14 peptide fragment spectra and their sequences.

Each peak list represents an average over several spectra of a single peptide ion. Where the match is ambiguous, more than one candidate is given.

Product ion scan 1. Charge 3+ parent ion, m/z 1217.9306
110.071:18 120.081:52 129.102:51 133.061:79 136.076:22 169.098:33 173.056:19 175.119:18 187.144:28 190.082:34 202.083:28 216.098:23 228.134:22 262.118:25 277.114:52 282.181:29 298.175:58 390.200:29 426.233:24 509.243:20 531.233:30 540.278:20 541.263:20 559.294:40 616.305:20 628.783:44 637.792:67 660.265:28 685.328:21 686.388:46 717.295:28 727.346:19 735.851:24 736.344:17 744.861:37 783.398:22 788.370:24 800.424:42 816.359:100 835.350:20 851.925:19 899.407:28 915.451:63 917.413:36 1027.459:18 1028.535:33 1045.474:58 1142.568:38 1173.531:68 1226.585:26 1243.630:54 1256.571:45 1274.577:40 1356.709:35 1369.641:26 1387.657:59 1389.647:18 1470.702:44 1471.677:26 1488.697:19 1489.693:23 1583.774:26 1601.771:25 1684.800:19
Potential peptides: {"Q[-17.0265]QPGHEGVTQQTLTLTFN[+0.9840]SSGVLTN[+0.9840]IDNKPALSGN": "confident, 99%"}
Modifications: cyclisation to pyroglutamate on Q1, deamidation on N18 and deamidation on N25
Residues whose order the peaks leave open: Q1-H5, F17-N25, K29-A31
Peak annotations: {"110.07": "imm(H)", "120.08": "imm(F)", "133.06": "y1", "169.10": "PA internal", "173.06": "y2-NH3", "190.08": "y2", "277.11": "y3", "282.18": "PAL internal", "390.20": "y4", "426.23": "PALSG internal", "531.23": "b5", "540.28": "y6-H2O", "541.26": "y6-NH3", "628.78": "b12-H2O^2+", "637.79": "b12^2+", "660.27": "b6", "685.33": "b13-H2O^2+", "686.39": "y7", "717.30": "b7", "735.85": "b14-H2O^2+", "736.34": "b14-NH3^2+", "744.86": "b14^2+", "783.40": "y8-NH3", "788.37": "a8", "800.42": "y8", "816.36": "b8", "851.93": "b16^2+", "899.41": "b9-H2O", "915.45": "y9", "917.41": "b9", "1027.46": "b10-H2O", "1028.54": "y10", "1045.47": "b10", "1173.53": "b11", "1226.59": "y12-H2O", "1256.57": "b12-H2O", "1274.58": "b12", "1369.64": "b13-H2O", "1387.66": "b13", "1470.70": "b14-H2O", "1471.68": "b14-NH3", "1488.70": "b14", "1489.69": "b14 isotope", "1583.77": "b15-H2O", "1601.77": "b15"}

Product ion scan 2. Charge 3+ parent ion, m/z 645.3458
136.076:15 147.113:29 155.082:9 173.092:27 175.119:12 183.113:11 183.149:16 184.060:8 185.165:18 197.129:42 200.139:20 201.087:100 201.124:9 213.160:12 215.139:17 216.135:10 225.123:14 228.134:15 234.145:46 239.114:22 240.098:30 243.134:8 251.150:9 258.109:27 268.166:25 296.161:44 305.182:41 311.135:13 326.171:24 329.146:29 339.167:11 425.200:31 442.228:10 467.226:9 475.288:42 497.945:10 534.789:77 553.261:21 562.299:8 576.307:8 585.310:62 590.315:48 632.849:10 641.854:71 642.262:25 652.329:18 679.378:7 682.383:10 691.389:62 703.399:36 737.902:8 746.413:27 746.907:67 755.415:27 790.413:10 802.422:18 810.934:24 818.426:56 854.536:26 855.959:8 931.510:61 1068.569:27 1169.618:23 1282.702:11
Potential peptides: {"Q[-17.0265]LAEQVLTHLDLN[+0.9840]GIASK": "confident, 99%"}
Modifications: cyclisation to pyroglutamate on Q1 and deamidation on N13
Residues whose order the peaks leave open: Q1-L2, G14-I15
Peak annotations: {"147.11": "y1", "173.09": "AE-CO internal", "185.17": "VL-CO internal", "197.13": "a2", "200.14": "QV-CO internal", "201.09": "AE internal", "201.12": "y4-NH3^2+", "213.16": "VL internal", "215.14": "LT internal", "216.14": "y2-H2O", "225.12": "b2", "228.13": "QV internal", "234.15": "y2", "239.11": "TH internal", "240.10": "EQ-H2O internal", "251.15": "HL internal", "258.11": "EQ internal", "268.17": "a3", "296.16": "b3", "305.18": "y3", "311.14": "AEQ-H2O internal", "329.15": "AEQ internal", "425.20": "b4", "442.23": "LAEQ internal", "467.23": "THLD internal", "475.29": "y5", "534.79": "y10^2+", "553.26": "b5", "576.31": "y11-H2O^2+", "585.31": "y11^2+", "590.32": "y6", "632.85": "y12-H2O^2+", "641.85": "y12^2+", "652.33": "b6", "682.38": "y13-H2O^2+", "691.39": "y13^2+", "703.40": "y7", "746.41": "y14-H2O^2+", "746.91": "y14-NH3^2+", "755.42": "y14^2+", "810.93": "y15-H2O^2+", "818.43": "y8", "931.51": "y9", "1068.57": "y10", "1169.62": "y11", "1282.70": "y12"}

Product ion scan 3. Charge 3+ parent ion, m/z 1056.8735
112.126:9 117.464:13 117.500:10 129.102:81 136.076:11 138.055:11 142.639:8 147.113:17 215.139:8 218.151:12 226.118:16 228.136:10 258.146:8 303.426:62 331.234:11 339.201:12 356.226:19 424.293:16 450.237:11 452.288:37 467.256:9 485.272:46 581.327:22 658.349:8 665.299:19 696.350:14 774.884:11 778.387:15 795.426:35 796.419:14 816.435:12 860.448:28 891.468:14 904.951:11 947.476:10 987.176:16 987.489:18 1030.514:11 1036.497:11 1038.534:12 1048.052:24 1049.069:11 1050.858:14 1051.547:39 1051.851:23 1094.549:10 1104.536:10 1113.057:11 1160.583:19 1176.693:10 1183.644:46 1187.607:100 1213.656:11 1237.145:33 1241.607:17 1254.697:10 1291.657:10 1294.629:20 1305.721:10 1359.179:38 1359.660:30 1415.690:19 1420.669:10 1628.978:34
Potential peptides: {"Q[-17.0265]VKIEDVPQEQRDIFSLTNEEVQELAK": "confident, 99%"}
Modifications: cyclisation to pyroglutamate on Q1
Residues whose order the peaks leave open: Q1-K3, P8-D13, I14-F15, S16-L17, T18-E20, V22-E24
Peak annotations: {"129.10": "y1-H2O", "147.11": "y1", "218.15": "y2", "331.23": "y3", "339.20": "b3", "424.29": "a4", "452.29": "b4", "581.33": "b5", "696.35": "b6", "774.88": "b13^2+", "778.39": "b7-NH3", "795.43": "b7", "796.42": "b7 isotope", "816.44": "y7", "904.95": "b15^2+", "1050.86": "precursor-H2O^3+", "1160.58": "y10", "1187.61": "y20^2+", "1237.15": "y21^2+", "1241.61": "b21^2+", "1294.63": "y22^2+", "1359.18": "y23^2+", "1359.66": "y23^2+ isotope", "1415.69": "y24^2+"}

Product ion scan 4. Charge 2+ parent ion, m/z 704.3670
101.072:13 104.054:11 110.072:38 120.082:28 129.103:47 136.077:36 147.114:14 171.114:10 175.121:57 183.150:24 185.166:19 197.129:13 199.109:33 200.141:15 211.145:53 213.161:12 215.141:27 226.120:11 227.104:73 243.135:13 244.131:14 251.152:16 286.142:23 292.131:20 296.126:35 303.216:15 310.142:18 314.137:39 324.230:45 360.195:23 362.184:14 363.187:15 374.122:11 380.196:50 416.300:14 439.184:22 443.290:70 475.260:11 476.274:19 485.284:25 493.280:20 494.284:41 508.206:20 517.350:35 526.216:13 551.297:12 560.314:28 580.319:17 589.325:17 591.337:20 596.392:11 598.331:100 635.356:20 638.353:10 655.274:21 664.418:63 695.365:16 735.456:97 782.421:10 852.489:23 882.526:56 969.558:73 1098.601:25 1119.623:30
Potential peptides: {"Q[-17.0265]TPESFAFTLKR": "confident, 99%"}
Modifications: cyclisation to pyroglutamate on Q1
Residues whose order the peaks leave open: Q1-T2
Peak annotations: {"120.08": "imm(F)", "171.11": "TP-CO internal", "175.12": "y1", "197.13": "TL-H2O internal", "199.11": "TP internal", "215.14": "TL internal", "227.10": "PE internal", "292.13": "b3-H2O", "296.13": "PES-H2O internal", "303.22": "y2", "310.14": "b3", "314.14": "PES internal", "416.30": "y3", "439.18": "b4", "476.27": "y8-H2O^2+", "485.28": "y8^2+", "508.21": "b5-H2O", "517.35": "y4", "526.22": "b5", "589.33": "y10-H2O^2+", "598.33": "y10^2+", "655.27": "b6-H2O", "664.42": "y5", "695.37": "precursor-H2O^2+", "735.46": "y6", "882.53": "y7", "969.56": "y8", "1098.60": "y9"}

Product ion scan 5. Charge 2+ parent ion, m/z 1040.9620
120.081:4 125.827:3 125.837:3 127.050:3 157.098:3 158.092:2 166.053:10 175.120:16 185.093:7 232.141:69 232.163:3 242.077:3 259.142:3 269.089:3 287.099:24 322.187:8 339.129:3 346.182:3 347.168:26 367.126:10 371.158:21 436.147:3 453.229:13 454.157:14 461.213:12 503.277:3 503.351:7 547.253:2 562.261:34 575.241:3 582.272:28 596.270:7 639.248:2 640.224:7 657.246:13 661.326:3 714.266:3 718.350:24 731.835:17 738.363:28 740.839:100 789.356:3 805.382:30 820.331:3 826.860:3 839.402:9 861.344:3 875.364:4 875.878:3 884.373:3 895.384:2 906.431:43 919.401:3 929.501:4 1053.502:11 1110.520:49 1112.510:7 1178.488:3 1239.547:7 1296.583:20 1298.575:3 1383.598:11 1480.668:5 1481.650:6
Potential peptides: {"QGKN[+0.9840]GN[+0.9840]PSGEGFTSGVTNN[+0.9840]GR": "confident, 99%"}
Modifications: deamidation on N4, deamidation on N6 and deamidation on N19
Residues whose order the peaks leave open: Q1-K3, G5-N6, P7-S8, G9-E10
Peak annotations: {"120.08": "imm(F)", "157.10": "GV internal", "158.09": "a2", "175.12": "y1", "185.09": "PS internal", "232.14": "y2", "287.10": "NN[+0.9840]G internal", "347.17": "y3", "371.16": "PSGE internal", "461.21": "y4", "547.25": "y11-NH3^2+", "562.26": "y5", "575.24": "PSGEGF internal", "661.33": "y6", "718.35": "y7", "731.84": "y15-H2O^2+", "740.84": "y15^2+", "789.36": "y16-H2O^2+", "805.38": "y8", "826.86": "y17^2+", "875.36": "y18-H2O^2+", "875.88": "y18-H2O^2+ isotope", "884.37": "y18^2+", "906.43": "y9", "1053.50": "y10", "1110.52": "y11", "1296.58": "y13", "1480.67": "y15", "1481.65": "y15 isotope"}

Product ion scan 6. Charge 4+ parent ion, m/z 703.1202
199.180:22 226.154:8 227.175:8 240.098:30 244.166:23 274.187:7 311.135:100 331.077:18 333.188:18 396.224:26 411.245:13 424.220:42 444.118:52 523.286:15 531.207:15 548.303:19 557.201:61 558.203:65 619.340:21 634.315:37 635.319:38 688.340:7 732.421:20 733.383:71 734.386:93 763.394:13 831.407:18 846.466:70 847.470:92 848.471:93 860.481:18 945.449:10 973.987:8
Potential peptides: {"Q[-17.0265]QALVLINEDNAKSEDVVQLAHHVR": "probable, 90%"}
Modifications: cyclisation to pyroglutamate on Q1
Residues whose order the peaks leave open: Q1-Q2, L6-N8, E9-V18, V24-R25
Peak annotations: {"240.10": "b2", "274.19": "y2", "311.14": "b3", "396.22": "a4", "411.25": "y3", "424.22": "b4", "523.29": "b5", "548.30": "y4", "619.34": "y5", "732.42": "y6", "846.47": "b8-NH3", "860.48": "y7", "973.99": "y17^2+"}

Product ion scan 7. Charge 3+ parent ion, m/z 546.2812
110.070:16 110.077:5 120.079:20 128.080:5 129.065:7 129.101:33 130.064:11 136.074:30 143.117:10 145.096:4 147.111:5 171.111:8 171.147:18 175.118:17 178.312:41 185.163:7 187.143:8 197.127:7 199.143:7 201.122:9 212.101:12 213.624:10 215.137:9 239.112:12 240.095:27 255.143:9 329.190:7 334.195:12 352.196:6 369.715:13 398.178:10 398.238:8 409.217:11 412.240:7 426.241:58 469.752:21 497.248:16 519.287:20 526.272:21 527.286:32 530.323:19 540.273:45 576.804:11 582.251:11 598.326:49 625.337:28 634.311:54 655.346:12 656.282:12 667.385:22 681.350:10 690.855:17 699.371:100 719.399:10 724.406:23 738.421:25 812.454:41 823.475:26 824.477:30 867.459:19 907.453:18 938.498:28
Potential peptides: {"QQLN[+0.9840]DVAEAHELLR": "confident, 99%"}
Modifications: deamidation on N4
Residues whose order the peaks leave open: E11-L13
Peak annotations: {"110.07": "imm(H)", "175.12": "y1", "239.11": "b2-H2O", "240.10": "b2-NH3", "334.20": "y5^2+", "352.20": "b3-H2O", "369.72": "y6^2+", "469.75": "y8^2+", "519.29": "y9^2+", "530.32": "y4", "540.27": "precursor-H2O^3+", "576.80": "y10^2+", "582.25": "b5-H2O", "634.31": "y11^2+", "667.39": "y5", "690.86": "y12^2+", "738.42": "y6", "867.46": "y7", "938.50": "y8"}

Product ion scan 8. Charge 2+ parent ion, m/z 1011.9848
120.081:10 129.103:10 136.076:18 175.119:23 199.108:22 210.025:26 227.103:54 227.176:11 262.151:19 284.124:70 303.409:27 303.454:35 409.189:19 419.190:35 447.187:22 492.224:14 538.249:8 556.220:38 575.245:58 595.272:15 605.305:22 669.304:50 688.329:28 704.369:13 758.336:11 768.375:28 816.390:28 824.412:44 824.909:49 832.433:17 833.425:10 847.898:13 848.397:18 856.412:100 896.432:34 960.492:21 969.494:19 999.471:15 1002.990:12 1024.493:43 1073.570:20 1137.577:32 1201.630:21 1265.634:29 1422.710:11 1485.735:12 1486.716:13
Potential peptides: {"Q[-17.0265]TVPEGYQLQQVLM[+15.9949]M[+15.9949]SR": "confident, 99%"}
Modifications: cyclisation to pyroglutamate on Q1, oxidation on M14 and oxidation on M15
Residues whose order the peaks leave open: Q1-V3, P4-E5
Peak annotations: {"136.08": "imm(Y)", "175.12": "y1", "199.11": "PE-CO internal", "227.10": "PE internal", "262.15": "y2", "284.12": "PEG internal", "409.19": "y3", "447.19": "PEGY internal", "492.22": "y4-CH4SO", "538.25": "b5", "556.22": "y4", "575.25": "PEGYQ internal", "595.27": "b6", "605.31": "y5-CH4SO", "669.30": "y5", "688.33": "PEGYQL internal", "704.37": "y6-CH4SO", "758.34": "b7", "768.38": "y6", "824.41": "y14-CH4SO^2+", "824.91": "y14-CH4SO^2+ isotope", "832.43": "y7-CH4SO", "833.43": "y7-CH4SO isotope", "847.90": "y14-NH3^2+", "848.40": "y14-NH3^2+ isotope", "856.41": "y14^2+", "896.43": "y7", "960.49": "y8-CH4SO", "999.47": "b9", "1024.49": "y8", "1073.57": "y9-CH4SO", "1137.58": "y9", "1201.63": "y10-CH4SO", "1265.63": "y10"}

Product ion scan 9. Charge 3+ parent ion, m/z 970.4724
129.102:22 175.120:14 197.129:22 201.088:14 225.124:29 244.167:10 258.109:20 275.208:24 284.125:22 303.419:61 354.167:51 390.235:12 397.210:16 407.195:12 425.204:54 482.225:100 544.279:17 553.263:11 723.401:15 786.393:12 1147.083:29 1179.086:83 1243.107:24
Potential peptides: {"Q[-17.0265]IEAGAPADLFISADQKWM[+15.9949]DYAVDKK": "probable, 90%"}
Modifications: cyclisation to pyroglutamate on Q1 and oxidation on M19
Residues whose order the peaks leave open: Q1-I2, P7-D20, Y21-V23
Peak annotations: {"129.10": "y1-H2O", "197.13": "a2", "201.09": "EA internal", "225.12": "b2", "258.11": "EAG internal", "275.21": "y2", "284.13": "PAD internal", "354.17": "b3", "390.24": "y3", "397.21": "a4", "407.20": "b4-H2O", "425.20": "b4", "482.23": "b5", "544.28": "PADLF internal", "553.26": "b6", "723.40": "y6", "1147.08": "y20-CH4SO^2+", "1179.09": "y20^2+", "1243.11": "y22^2+"}

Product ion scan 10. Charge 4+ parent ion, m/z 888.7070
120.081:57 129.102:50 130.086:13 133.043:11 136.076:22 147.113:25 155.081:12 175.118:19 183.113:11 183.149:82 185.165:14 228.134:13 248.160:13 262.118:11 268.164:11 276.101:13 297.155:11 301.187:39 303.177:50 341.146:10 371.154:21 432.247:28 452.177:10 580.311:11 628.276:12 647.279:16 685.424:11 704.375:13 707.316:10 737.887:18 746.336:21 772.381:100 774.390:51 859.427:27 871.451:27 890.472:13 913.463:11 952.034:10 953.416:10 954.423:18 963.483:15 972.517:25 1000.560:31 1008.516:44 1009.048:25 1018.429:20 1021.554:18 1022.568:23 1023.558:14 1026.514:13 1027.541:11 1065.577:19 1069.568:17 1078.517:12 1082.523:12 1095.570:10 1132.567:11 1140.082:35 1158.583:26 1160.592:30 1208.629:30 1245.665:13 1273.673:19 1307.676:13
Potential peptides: {"RAFNVEGILC[+57.0215]LPIQDSDKSHIWLLVNDDQR": "probable, 90%"}
Modifications: carbamidomethylation on C10
Residues whose order the peaks leave open: A2-G7, P12-D15, D17-I21, N26-D28
Peak annotations: {"120.08": "imm(F)", "133.04": "imm(C(cam))", "175.12": "y1", "303.18": "y2", "580.31": "y14^3+", "647.28": "y5", "746.34": "y6", "774.39": "b7", "859.43": "y7", "913.46": "y15^2+", "972.52": "y8", "1000.56": "b9", "1026.51": "y17-NH3^2+", "1082.52": "y18-H2O^2+", "1132.57": "y29^3+", "1140.08": "y19^2+", "1158.58": "y9", "1160.59": "b10", "1245.67": "a11", "1273.67": "b11"}

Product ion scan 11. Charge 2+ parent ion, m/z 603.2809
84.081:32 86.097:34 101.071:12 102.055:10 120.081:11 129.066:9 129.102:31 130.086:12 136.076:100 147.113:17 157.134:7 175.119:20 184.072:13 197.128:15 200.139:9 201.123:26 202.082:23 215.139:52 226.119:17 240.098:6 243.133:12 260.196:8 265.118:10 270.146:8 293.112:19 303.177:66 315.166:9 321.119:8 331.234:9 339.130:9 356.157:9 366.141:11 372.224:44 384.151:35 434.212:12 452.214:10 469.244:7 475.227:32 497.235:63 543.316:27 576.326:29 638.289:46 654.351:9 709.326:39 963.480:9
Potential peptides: {"Q[-17.0265]ASNLAYGDQR": "confident, 99%"}
Modifications: cyclisation to pyroglutamate on Q1
Residues whose order the peaks leave open: Q1-N4, G8-D9
Peak annotations: {"86.10": "imm(L/I)", "101.07": "imm(Q)", "136.08": "imm(Y)", "175.12": "y1", "184.07": "SN-H2O internal", "202.08": "SN internal", "303.18": "y2", "315.17": "SNL internal", "356.16": "a4", "366.14": "b4-H2O", "384.15": "b4", "469.24": "a5", "475.23": "y4", "497.24": "b5", "638.29": "y5", "709.33": "y6"}

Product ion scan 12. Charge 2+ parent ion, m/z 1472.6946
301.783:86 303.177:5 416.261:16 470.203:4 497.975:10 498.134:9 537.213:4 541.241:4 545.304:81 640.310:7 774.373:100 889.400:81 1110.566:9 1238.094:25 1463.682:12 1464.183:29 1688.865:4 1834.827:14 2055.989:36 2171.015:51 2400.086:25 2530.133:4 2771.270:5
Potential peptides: {"PWADAVISNRPFAGNTGSVDDNDEIQR": "probable, 90%"}
Modifications: none
Residues whose order the peaks leave open: P1-D4, I7-R10, P11-D20, N22-D23, Q26-R27
Peak annotations: {"303.18": "y2", "416.26": "y3", "470.20": "b4", "541.24": "b5", "545.30": "y4", "640.31": "b6", "774.37": "y6", "889.40": "y7", "1110.57": "b10", "1238.09": "y23^2+", "1463.68": "precursor-H2O^2+", "1464.18": "precursor-NH3^2+", "1834.83": "y17", "2055.99": "b20", "2171.02": "b21", "2400.09": "b23"}

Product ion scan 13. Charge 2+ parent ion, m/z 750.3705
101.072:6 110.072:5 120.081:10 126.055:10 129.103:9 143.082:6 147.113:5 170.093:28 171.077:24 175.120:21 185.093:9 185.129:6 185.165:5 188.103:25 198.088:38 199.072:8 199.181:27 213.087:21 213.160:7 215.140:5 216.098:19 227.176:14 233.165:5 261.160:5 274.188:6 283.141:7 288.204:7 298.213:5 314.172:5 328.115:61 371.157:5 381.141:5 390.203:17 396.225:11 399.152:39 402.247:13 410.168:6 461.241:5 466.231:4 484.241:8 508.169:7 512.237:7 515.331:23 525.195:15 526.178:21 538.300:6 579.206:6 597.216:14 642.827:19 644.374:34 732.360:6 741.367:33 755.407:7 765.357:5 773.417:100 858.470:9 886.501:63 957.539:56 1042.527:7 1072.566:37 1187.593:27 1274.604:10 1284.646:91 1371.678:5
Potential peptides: {"QSPDDAIEELNIR": "confident, 99%"}
Modifications: none
Residues whose order the peaks leave open: none
Peak annotations: {"101.07": "a1", "175.12": "y1", "185.09": "SP internal", "185.13": "AI internal", "188.10": "a2", "198.09": "b2-H2O", "199.07": "b2-NH3", "213.09": "PD internal", "216.10": "b2", "288.20": "y2", "314.17": "AIE internal", "328.12": "PDD internal", "399.15": "PDDA internal", "402.25": "y3", "410.17": "b4-H2O", "512.24": "PDDAI internal", "515.33": "y4", "525.20": "b5-H2O", "526.18": "b5-NH3", "597.22": "b6-NH3", "642.83": "y11^2+", "644.37": "y5", "741.37": "precursor-H2O^2+", "755.41": "y6-H2O", "773.42": "y6", "886.50": "y7", "957.54": "y8", "1072.57": "y9", "1187.59": "y10", "1284.65": "y11", "1371.68": "y12"}

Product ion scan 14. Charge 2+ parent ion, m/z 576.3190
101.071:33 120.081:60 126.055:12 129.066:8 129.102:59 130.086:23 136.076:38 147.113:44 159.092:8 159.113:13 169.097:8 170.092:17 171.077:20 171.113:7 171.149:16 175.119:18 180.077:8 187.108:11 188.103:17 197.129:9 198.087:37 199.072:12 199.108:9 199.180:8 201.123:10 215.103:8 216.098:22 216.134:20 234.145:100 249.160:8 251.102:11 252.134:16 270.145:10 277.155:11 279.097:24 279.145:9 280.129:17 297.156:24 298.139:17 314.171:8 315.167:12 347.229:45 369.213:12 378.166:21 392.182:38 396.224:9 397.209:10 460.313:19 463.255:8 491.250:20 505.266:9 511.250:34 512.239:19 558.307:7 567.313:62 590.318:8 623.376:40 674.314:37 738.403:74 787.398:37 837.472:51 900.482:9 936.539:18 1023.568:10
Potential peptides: {"QSVVDYLISK": "confident, 99%"}
Modifications: none
Residues whose order the peaks leave open: none
Peak annotations: {"101.07": "a1", "129.10": "y1-H2O", "130.09": "y1-NH3", "136.08": "imm(Y)", "147.11": "y1", "159.11": "SV-CO internal", "169.10": "SV-H2O internal", "187.11": "SV internal", "188.10": "a2", "198.09": "b2-H2O", "199.07": "b2-NH3", "201.12": "IS internal", "215.10": "VD internal", "216.10": "b2", "216.13": "y2-H2O", "234.15": "y2", "249.16": "YL-CO internal", "251.10": "DY-CO internal", "277.16": "YL internal", "279.10": "DY internal", "297.16": "b3-H2O", "298.14": "b3-NH3", "314.17": "VVD internal", "315.17": "b3", "347.23": "y3", "378.17": "VDY internal", "392.18": "DYL internal", "396.22": "b4-H2O", "397.21": "b4-NH3", "460.31": "y4", "491.25": "VDYL internal", "505.27": "DYLI internal", "511.25": "b5-H2O", "512.24": "b5-NH3", "567.31": "precursor-H2O^2+", "623.38": "y5", "674.31": "b6-H2O", "738.40": "y6", "787.40": "b7-H2O", "837.47": "y7", "900.48": "b8-H2O", "936.54": "y8", "1023.57": "y9"}

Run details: The analysed material came from Escherichia coli. Note that fragmentation was by HCD.